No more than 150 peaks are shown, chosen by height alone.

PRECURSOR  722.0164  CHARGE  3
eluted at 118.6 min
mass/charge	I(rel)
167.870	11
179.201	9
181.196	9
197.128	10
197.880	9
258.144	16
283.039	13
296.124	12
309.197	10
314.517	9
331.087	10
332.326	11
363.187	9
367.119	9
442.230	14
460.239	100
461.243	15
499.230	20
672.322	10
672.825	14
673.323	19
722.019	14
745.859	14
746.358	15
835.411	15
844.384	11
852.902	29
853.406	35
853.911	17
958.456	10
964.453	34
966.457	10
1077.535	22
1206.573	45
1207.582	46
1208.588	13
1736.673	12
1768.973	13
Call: VREFTMAEIEHFVDPSEK
Estimated confidence: very likely, 90%
Modified residues: none
Chemical formula: C96H146N24O31S
Error: -1.5 ppm
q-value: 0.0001
Protein: Glycine--tRNA ligase (GARS1, A0A671WH87)
Position in protein: 361-378
Organism: Sparus aurata
Measured neutral mass: 2163.027 Da
Residues the ladder does not order: V1-A7, V13-D14, S16-K18
Matched peaks: y2-H2O (258.144), y3 (363.187), y4-H2O (442.230), y4 (460.239), y4 M+1 (461.243), HFVD internal (499.230), b11^2+ (672.322), b11^2+ M+1 (672.825), b11^2+ M+2 (673.323), precursor^3+ (722.019), b12^2+ (745.859), b6-H2O (746.358), b7 (835.411), b14-NH3^2+ (844.384), b14^2+ (852.902), b14^2+ M+1 (853.406), b14^2+ M+2 (853.911), y8 (958.456), b8 (964.453), b9 (1077.535), b10 (1206.573), b10 M+1 (1207.582), b10 M+2 (1208.588)

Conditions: Organism(s): Sparus aurata. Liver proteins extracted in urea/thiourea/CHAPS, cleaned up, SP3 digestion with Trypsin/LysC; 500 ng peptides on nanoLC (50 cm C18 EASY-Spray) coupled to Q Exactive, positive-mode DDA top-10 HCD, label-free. The digesting enzyme was trypsin. The instrument was Q Exactive.